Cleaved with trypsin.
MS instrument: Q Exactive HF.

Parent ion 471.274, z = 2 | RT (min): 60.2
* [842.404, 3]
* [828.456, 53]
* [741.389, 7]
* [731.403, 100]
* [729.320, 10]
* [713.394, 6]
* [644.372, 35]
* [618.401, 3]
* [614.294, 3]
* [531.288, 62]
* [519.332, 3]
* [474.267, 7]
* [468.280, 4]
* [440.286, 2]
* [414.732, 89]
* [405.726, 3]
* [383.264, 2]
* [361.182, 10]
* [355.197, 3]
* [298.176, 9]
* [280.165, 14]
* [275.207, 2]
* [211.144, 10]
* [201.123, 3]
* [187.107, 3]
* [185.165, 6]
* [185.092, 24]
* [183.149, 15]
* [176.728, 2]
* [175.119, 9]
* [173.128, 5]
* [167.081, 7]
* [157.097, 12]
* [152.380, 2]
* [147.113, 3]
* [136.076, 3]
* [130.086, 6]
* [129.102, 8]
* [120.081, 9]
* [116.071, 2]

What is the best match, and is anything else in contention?
IPSIGIGER
ID confidence: 99%
Not ruled out: none

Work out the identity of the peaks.
157.097 (PS-CO internal), 167.081 (PS-H2O internal), 173.128 (SI-CO internal), 175.119 (y1), 183.149 (a2), 185.092 (PS internal), 201.123 (SI internal), 211.144 (b2), 280.165 (b3-H2O), 298.176 (b3), 355.197 (PSIG internal), 361.182 (y3), 405.726 (y8-H2O++), 414.732 (y8++), 440.286 (a5), 468.280 (b5), 474.267 (y4), 531.288 (y5), 644.372 (y6), 713.394 (y7-H2O), 731.403 (y7), 828.456 (y8)